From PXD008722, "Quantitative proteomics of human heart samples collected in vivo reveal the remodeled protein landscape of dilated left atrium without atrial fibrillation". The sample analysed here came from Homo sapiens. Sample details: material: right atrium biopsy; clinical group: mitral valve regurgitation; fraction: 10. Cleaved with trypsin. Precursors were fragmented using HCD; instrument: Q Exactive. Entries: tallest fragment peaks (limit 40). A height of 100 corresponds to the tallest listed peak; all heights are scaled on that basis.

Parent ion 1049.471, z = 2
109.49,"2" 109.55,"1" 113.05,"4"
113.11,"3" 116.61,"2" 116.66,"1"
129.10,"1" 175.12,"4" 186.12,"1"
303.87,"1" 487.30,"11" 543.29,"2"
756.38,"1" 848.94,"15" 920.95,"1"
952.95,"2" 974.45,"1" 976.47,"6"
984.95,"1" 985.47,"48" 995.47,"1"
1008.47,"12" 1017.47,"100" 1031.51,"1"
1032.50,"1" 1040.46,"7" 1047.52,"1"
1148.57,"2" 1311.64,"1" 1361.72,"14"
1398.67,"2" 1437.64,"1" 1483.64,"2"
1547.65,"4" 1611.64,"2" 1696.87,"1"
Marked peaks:
175.12 → y1
487.30 → y4
1437.64 → y12
984.95 → y16(2+)
1611.64 → b13
952.95 → y16-CH4SO(2+)
1547.65 → b13-CH4SO
1017.47 → precursor-CH4SO(2+)
1040.46 → precursor-H2O(2+)
Best hit: EREM[Oxidation]VATQQEM[Oxidation]MDAQLR (toss-up); else EREM[Oxidation]VATQQEMM[Oxidation]DAQLR (toss-up)